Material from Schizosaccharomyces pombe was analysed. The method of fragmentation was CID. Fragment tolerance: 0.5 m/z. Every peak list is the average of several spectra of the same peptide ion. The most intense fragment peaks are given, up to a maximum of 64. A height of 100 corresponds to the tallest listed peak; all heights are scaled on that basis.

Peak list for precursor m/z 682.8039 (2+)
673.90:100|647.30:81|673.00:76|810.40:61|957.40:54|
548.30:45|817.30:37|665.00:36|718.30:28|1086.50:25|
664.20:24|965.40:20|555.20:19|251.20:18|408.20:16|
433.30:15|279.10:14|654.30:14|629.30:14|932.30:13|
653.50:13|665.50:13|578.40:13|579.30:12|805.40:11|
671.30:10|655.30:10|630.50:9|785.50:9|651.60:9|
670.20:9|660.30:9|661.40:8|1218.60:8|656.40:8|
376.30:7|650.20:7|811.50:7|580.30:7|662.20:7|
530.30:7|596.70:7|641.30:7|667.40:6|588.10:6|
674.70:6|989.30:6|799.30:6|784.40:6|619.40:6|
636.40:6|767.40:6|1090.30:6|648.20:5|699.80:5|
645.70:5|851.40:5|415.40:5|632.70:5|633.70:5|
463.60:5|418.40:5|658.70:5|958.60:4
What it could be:
1. DYEFYVDGTQK [0.99]
Modifications: none
Calculated monoisotopic mass: 1363.5932 Da
Intensity explained: 58%
Bonds covered: 9 of 10
Protein match: Chromodomain helicase hrp3 (hrp3, O14139)
Location: 467-477
Order not fixed by the main ion series: D1-Y2
Ions assigned:
673.90 precursor-H2O^2
647.30 y6
810.40 y7
957.40 y8
548.30 y5
817.30 b6
718.30 b5
1086.50 y9
555.20 b4
251.20 a2
408.20 b3
433.30 y4
279.10 b2
629.30 y6-H2O
932.30 b7
1218.60 b10
376.30 y3
811.50 y7 M+1
530.30 y5-H2O
989.30 b8
799.30 b6-H2O
1090.30 b9
648.20 y6 M+1
958.60 y8 M+1